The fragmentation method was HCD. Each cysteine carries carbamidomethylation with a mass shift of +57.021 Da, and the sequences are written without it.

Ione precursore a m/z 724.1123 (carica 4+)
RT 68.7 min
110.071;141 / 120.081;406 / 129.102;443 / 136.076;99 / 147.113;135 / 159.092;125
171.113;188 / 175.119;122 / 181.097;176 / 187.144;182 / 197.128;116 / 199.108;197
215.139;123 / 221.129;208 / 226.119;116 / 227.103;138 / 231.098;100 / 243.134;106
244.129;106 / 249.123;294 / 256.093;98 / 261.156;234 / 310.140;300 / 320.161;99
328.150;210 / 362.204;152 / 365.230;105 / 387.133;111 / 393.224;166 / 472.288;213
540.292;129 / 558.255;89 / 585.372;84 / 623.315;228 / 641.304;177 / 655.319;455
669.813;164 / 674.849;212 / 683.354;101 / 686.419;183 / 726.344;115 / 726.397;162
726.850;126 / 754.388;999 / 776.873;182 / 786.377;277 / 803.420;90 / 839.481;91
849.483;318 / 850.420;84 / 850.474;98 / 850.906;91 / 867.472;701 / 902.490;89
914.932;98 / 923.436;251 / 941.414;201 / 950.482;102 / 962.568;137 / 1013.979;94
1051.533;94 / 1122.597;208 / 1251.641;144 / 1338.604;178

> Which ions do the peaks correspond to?
110.071: imm. H, 120.081: imm. F, 129.102: y1-H2O, 136.076: imm. Y, 147.113: y1, 171.113: internal-LG, 181.097: internal-PT-H2O, 187.144: internal-TL-CO, 197.128: internal-TL-H2O, 199.108: internal-PT, 215.139: internal-TL, 221.129: internal-FT-CO, 231.098: internal-TE, 244.129: y2-NH3, 249.123: internal-FT, 261.156: y2, 310.140: internal-PTE-H2O, 328.150: internal-PTE, 362.204: y3, 365.230: a4, 393.224: b4, 540.292: b5, 623.315: y6, 641.304: y11++, 655.319: b6, 669.813: y12++, 726.344: y13++, 726.397: a7, 726.850: y13++ iso1, 754.388: b7, 776.873: y14++, 786.377: y7, 839.481: a8, 867.472: b8, 914.932: y16++, 923.436: y8, 1013.979: y18++, 1051.533: y9, 1338.604: y12

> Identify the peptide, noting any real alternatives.
IAAHFDVLPTEFTLGDDKHYGGFTNK [near certain]

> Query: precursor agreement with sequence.
The m/z calculates to 724.1093, so the error is +4.1 ppm.

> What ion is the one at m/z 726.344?
For m/z 726.344, the assignment is y13++: the last 13 residues (LGDDKHYGGFTNK), charge 2+.

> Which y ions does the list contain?
y1, y2, y3, y6, y7, y8, y9, y11, y12, y13, y14, y16 and y18.